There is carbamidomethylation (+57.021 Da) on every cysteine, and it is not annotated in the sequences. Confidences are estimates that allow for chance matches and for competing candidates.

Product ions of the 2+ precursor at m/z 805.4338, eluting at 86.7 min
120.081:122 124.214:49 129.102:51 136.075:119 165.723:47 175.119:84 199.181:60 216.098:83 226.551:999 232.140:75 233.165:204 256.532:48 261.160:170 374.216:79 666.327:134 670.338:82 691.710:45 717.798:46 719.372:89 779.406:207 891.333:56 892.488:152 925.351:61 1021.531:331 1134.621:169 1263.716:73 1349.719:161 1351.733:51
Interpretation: LFSQIEILYEAGAR, near certain, 99%
Modifications: none | Molecular formula: C74H116N18O22 | Theoretical neutral mass: 1608.8512 Da | Precursor mass error: +1.2 ppm | Protein match: Carbohydrate esterase family 16 protein (FOMPIDRAFT_1169340, S8DU77) | Position in protein: 162-175 | Measured neutral mass: 1608.853 Da
Fragment annotation: 175.119 [y1], 374.216 [y4], 666.327 [y6], 779.406 [y7], 892.488 [y8], 1021.531 [y9], 1134.621 [y10], 1349.719 [y12], 261.160 [b2], 233.165 [a2], 216.098 [internal SQ], 120.081 [F immonium], 136.075 [Y immonium]

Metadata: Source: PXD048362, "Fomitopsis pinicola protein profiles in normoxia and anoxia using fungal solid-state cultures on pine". The sample material stems from Fomitopsis pinicola. Proteins were subjected to digestion with trypsin. MS instrument: Orbitrap Exploris 480.